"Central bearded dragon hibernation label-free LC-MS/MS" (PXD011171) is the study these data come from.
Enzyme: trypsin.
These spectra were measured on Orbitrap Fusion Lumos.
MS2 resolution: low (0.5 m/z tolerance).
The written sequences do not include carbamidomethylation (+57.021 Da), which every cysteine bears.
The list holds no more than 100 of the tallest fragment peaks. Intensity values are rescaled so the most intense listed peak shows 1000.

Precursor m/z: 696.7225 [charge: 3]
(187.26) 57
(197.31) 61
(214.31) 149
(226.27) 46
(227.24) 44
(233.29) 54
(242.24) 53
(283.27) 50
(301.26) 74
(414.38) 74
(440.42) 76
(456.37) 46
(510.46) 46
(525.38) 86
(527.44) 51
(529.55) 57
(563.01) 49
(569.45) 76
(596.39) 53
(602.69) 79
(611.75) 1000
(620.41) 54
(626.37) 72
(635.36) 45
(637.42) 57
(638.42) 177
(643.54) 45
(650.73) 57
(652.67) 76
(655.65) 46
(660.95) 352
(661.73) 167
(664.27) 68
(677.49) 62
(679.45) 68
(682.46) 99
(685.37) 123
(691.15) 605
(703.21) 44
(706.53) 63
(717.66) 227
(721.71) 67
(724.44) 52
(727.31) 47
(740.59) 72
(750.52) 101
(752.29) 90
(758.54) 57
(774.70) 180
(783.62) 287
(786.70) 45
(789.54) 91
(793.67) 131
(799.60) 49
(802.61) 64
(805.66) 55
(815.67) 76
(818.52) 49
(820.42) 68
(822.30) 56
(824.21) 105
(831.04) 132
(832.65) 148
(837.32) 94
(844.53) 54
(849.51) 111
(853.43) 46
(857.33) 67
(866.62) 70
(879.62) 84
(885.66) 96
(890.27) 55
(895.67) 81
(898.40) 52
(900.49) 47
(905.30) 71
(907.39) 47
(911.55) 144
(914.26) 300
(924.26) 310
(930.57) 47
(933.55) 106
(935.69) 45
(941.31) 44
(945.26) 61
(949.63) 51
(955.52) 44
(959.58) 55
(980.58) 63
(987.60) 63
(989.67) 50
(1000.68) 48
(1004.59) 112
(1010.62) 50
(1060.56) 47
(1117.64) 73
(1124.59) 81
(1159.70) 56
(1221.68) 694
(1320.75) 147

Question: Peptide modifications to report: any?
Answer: No, there is none to report.

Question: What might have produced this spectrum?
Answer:
1. QIGENLIVPGGVKTIEAHGR, 0.99

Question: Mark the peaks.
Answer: b2 242.24, y4 440.42, y10-H2O 2+ or b5-NH3 525.38, y11 2+ 563.01, y5 569.45, y12 2+ 611.75, b6-H2O 637.42, y13 2+ 660.95, y6 682.46, precursor-H2O 3+ 691.15, y14 2+ 717.66, b7-H2O 750.52, y7 783.62, y16 2+ 831.04, b8-H2O 849.51, y17 2+ 895.67, y8 911.55, y18 2+ 924.26, y19 2+ 980.58, b10-NH3 1004.59, y9 1010.62, y11 1124.59, b12-H2O 1159.70, y12 1221.68, y13 1320.75

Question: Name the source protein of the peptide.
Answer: Dihydropyrimidinase-related protein 2 (DPYSL2, A0A6J0VGG7), residues 155 to 174.